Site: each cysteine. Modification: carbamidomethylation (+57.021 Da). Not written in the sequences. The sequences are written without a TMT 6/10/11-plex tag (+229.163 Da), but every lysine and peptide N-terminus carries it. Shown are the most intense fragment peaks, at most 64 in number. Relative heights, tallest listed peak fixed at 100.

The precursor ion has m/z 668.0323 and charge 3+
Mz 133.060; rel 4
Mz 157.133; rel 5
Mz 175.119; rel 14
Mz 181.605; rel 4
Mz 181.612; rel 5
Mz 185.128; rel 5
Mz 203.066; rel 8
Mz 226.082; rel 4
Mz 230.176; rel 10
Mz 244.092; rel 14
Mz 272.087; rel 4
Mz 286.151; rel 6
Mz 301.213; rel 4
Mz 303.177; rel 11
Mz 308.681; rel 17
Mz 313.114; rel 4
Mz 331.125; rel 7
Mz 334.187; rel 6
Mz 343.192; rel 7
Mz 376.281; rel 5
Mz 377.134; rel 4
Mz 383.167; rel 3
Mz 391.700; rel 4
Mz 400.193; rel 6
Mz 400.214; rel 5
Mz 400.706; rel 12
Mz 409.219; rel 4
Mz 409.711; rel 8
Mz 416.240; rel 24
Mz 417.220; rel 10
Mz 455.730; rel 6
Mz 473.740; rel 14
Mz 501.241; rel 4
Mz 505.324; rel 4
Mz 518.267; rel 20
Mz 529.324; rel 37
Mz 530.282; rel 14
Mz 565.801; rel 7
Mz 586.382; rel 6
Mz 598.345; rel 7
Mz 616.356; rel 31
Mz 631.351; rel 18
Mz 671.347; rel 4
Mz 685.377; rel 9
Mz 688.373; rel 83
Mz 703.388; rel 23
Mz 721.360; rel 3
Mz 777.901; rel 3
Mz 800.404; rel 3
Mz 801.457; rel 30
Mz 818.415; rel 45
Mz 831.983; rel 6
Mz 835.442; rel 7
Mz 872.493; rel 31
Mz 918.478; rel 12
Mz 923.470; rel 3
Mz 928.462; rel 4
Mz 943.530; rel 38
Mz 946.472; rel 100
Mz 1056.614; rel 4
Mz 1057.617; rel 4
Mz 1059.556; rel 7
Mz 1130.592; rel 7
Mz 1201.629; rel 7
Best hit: ADISSDQIAAIGITNQR
Confidence in the match: almost certain, 99%
Alternative assignments: n/a
Mods: only the fixed ones
Precursor error: +2.8 ppm
Explained intensity: 78%
Cleavages seen: 16 of 16
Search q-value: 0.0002
Protein's organism: Escherichia coli
Neutral mass: 2001.075 Da
Fragment assignments:
Mz 133.060; rel 4; id ?
Mz 157.133; rel 5; id internal IA-CO
Mz 175.119; rel 14; id y1
Mz 181.605; rel 4; id ?
Mz 181.612; rel 5; id ?
Mz 185.128; rel 5; id internal IA
Mz 203.066; rel 8; id internal SD
Mz 226.082; rel 4; id ?
Mz 230.176; rel 10; id ?
Mz 244.092; rel 14; id internal DQ
Mz 272.087; rel 4; id ?
Mz 286.151; rel 6; id y2-NH3
Mz 301.213; rel 4; id b1
Mz 303.177; rel 11; id y2
Mz 308.681; rel 17; id ?
Mz 313.114; rel 4; id internal SDQ-H2O
Mz 331.125; rel 7; id internal SDQ
Mz 334.187; rel 6; id ?
Mz 343.192; rel 7; id ?
Mz 376.281; rel 5; id ?
Mz 377.134; rel 4; id ?
Mz 383.167; rel 3; id ?
Mz 391.700; rel 4; id ?
Mz 400.193; rel 6; id y3-NH3
Mz 400.214; rel 5; id ?
Mz 400.706; rel 12; id ?
Mz 409.219; rel 4; id ?
Mz 409.711; rel 8; id ?
Mz 416.240; rel 24; id b2
Mz 417.220; rel 10; id y3
Mz 455.730; rel 6; id ?
Mz 473.740; rel 14; id ?
Mz 501.241; rel 4; id y4-NH3
Mz 505.324; rel 4; id ?
Mz 518.267; rel 20; id y4
Mz 529.324; rel 37; id b3
Mz 530.282; rel 14; id ?
Mz 565.801; rel 7; id ?
Mz 586.382; rel 6; id ?
Mz 598.345; rel 7; id b4-H2O
Mz 616.356; rel 31; id b4
Mz 631.351; rel 18; id y5
Mz 671.347; rel 4; id y6-NH3
Mz 685.377; rel 9; id b5-H2O
Mz 688.373; rel 83; id y6
Mz 703.388; rel 23; id b5
Mz 721.360; rel 3; id ?
Mz 777.901; rel 3; id ?
Mz 800.404; rel 3; id b6-H2O
Mz 801.457; rel 30; id y7
Mz 818.415; rel 45; id b6
Mz 831.983; rel 6; id ?
Mz 835.442; rel 7; id ?
Mz 872.493; rel 31; id y8
Mz 918.478; rel 12; id a7
Mz 923.470; rel 3; id ?
Mz 928.462; rel 4; id b7-H2O
Mz 943.530; rel 38; id y9
Mz 946.472; rel 100; id b7
Mz 1056.614; rel 4; id y10
Mz 1057.617; rel 4; id y10 M+1
Mz 1059.556; rel 7; id b8
Mz 1130.592; rel 7; id b9
Mz 1201.629; rel 7; id b10

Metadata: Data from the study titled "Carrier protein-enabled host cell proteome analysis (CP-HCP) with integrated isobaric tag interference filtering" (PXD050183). The sample analysed here came from Escherichia coli. Recorded for this sample: strain: DH5-alpha; material: cell lysate digest; medium: LB broth. The digesting enzyme was trypsin. Spectra were recorded on Orbitrap Fusion using HCD fragmentation.